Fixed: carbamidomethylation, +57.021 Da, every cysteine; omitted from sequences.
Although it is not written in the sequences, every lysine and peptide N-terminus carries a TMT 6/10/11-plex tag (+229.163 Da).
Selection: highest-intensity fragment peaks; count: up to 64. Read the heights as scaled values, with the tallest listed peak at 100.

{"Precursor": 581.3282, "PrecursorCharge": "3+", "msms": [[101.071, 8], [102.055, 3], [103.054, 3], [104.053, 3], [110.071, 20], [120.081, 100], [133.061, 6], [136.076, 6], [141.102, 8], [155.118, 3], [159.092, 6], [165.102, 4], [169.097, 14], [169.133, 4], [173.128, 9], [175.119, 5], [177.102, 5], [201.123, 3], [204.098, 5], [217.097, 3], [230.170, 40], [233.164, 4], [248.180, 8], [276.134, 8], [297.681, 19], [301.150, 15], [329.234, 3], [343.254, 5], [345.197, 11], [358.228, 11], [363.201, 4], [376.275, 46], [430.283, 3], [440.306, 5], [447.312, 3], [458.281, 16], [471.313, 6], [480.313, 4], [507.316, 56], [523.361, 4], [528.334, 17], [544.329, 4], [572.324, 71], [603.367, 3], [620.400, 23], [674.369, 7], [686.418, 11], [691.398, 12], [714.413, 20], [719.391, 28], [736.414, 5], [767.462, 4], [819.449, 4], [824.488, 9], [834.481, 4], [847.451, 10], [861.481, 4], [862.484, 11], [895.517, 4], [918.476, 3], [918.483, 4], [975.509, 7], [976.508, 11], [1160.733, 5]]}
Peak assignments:
  101.071 Imm-Q
  104.053 Imm-M
  120.081 Imm-F
  230.170 whole tag
  276.134 int FQ
  345.197 b1
  376.275 y1
  430.283 a2
  458.281 b2
  507.316 y2
  544.329 a3
  572.324 b3
  620.400 y3
  691.398 a4
  719.391 b4
  767.462 y4
  824.488 y5
  847.451 b5
  918.483 b6
  975.509 b7
Proposed peptides:
- DLNFQAGFLMK [almost certain, 99%]
Modifications: only the fixed ones
Molecular formula: C75[13C]8H130N16[15N]2O20S
Calculated monoisotopic mass: 1740.9639 Da
Share of listed intensity explained: 60%
Bonds covered: 10 of 10
From protein: NAD(P)H dehydrogenase [quinone] 1 (NQO1, P15559)
Residues: 230-240
Precursor neutral mass: 1740.963 Da
Peptide ends: one end was not made by the enzyme

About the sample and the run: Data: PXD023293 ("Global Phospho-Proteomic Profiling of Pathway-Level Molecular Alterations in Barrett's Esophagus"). Species sampled: Homo sapiens. Experimental condition: material: esophageal biopsy; multiplexed: Barrett's esophagus, paired adjacent normal and non-Barrett's control biopsies. Protease for the digest: trypsin. Measured on Q Exactive HF-X. These are deconvoluted peaks, so an ion of higher charge, the precursor included, can appear at its 1+ m/z.